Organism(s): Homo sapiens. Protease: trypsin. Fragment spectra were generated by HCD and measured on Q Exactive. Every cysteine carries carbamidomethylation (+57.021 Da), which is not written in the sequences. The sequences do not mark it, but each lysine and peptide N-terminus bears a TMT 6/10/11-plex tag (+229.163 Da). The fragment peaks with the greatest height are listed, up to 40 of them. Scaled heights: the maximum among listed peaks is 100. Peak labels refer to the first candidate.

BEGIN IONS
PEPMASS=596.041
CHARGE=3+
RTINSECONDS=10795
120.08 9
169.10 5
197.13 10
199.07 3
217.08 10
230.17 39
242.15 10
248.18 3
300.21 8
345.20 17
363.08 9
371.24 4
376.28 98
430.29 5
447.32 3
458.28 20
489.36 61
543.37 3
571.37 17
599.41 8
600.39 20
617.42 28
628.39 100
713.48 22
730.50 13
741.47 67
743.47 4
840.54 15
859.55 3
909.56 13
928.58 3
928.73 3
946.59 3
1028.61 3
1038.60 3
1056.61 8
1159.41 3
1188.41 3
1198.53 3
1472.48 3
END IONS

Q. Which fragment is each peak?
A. 628.39 [b(4)] | 376.28 [y(1)] | 741.47 [b(5)] | 489.36 [y(2)] | 230.17 [intact tag] | 617.42 [y(3)] | 713.48 [y(4)-NH3] | 458.28 [b(2)] | 600.39 [y(3)-NH3] | 571.37 [b(3)] | 345.20 [b(1)] | 840.54 [b(6)] | 730.50 [y(4)] | 909.56 [b(7)-H2O] | 242.15 [int. LQ] | 217.08 [int. SE] | 1056.61 [b(8)] | 599.41 [y(3)-H2O] | 430.29 [a(2)] | 1038.60 [b(8)-H2O] | 928.58 [y(6)-H2O] | 1028.61 [y(7)-NH3] | 946.59 [y(6)] | 859.55 [y(5)] | 199.07 [int. SE-H2O] | 543.37 [a(3)]

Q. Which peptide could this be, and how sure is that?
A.
#1 DLLGIVSELQLK (almost certain)

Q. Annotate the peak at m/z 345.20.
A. m/z: 345.20 | Ion: b(1) | Description: the first residue (D), charge 1+

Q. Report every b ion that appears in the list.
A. b1, b2, b3, b4, b5, b6 and b8.